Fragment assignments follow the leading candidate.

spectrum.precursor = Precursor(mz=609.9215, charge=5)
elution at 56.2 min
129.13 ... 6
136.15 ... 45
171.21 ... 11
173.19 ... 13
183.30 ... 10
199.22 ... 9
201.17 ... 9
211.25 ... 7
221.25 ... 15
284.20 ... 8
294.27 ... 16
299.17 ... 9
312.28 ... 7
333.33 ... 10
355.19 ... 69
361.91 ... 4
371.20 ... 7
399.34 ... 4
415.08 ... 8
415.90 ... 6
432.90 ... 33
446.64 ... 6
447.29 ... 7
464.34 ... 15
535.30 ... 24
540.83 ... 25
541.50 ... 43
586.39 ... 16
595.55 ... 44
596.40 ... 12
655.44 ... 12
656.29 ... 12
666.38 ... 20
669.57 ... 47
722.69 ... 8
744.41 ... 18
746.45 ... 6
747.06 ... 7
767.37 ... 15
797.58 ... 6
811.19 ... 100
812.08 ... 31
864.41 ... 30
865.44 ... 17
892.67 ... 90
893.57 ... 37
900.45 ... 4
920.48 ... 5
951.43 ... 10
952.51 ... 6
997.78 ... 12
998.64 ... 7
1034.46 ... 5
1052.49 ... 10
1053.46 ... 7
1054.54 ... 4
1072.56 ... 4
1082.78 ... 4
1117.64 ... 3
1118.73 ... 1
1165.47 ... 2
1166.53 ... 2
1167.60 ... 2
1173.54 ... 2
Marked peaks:
- 464.34: y4
- 535.30: y5 +A
- 666.38: y6 +M
- 767.37: y7 +T
- 864.41: y8 +P
- 432.90: y8++
- 951.43: y9 +S
- 1052.49: y10 +T
- 669.57: b12++
- 746.45: b14++ +PG
- 811.19: b15++ +E
- 892.67: b16++ +Y
- 595.55: b16+++
- 997.78: b18++ +PL
- 447.29: y4-NH3
- 1034.46: y10-H2O
- 797.58: y15-H2O++
- 1082.78: b20-H2O++
- 129.13: a1
- 333.33: y3 or b3-H2O
- 136.15: imm(Y)
- 865.44: y8 13C
- 952.51: y9 13C
- 1053.46: y10 13C
Hits:
#1 RPPSLVHRPPSLPGEYPLTSPTMAMASR (0.90)
Modifications: none
Elemental formula: C134H217N39O38S2
Calculated monoisotopic mass: 3044.5688 Da
Mass error: +0.8 ppm
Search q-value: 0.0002
Taxon: Mus musculus

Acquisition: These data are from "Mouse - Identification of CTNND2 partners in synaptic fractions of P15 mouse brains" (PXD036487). organism=Mus musculus. The sample: strain: Swiss; material: brain synaptic membrane fraction; time: postnatal day 15. The proteins underwent trypsin digestion. The instrument in this experiment was Orbitrap Fusion; ions were fragmented by HCD. The fragment scans are low resolution (about ±0.5 m/z).